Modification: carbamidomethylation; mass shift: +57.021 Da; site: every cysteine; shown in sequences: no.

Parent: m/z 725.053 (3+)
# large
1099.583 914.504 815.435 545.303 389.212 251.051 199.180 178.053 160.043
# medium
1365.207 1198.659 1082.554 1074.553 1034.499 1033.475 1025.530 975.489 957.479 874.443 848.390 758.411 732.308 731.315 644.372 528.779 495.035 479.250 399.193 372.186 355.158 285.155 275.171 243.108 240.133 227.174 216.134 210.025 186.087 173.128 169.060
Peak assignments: 815.435 = y8, 199.180 = a2, 545.303 = y5, 1099.583 = y11, 389.212 = y3, 914.504 = y9, 227.174 = b2, 644.372 = y6, 186.087 = internal GQ, 975.489 = b9, 285.155 = internal VGQ, 957.479 = b9-18, 758.411 = y7, 1082.554 = y11-17, 243.108 = internal NQ, 874.443 = b8, 216.134 = internal SK, 372.186 = y3-17, 528.779 = b10-18^2, 275.171 = y2, 1074.553 = b10, 1025.530 = y10-17, 1198.659 = y12
Leading candidate: LISKNCSATVGQVGNVGVNQK [0.99]
Chemical formula: C90H157N29O31S | Share of listed intensity explained: 62% | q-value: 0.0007 | Neutral mass: 2172.137 Da | Residues the ladder does not order: S3-A8, G11-Q12, G17-V18, Q20-K21

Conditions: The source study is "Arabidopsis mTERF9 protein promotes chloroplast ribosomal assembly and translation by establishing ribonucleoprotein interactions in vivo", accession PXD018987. The sample derives from Arabidopsis thaliana. The enzyme used for digestion was trypsin. Analysis was carried out on Q Exactive.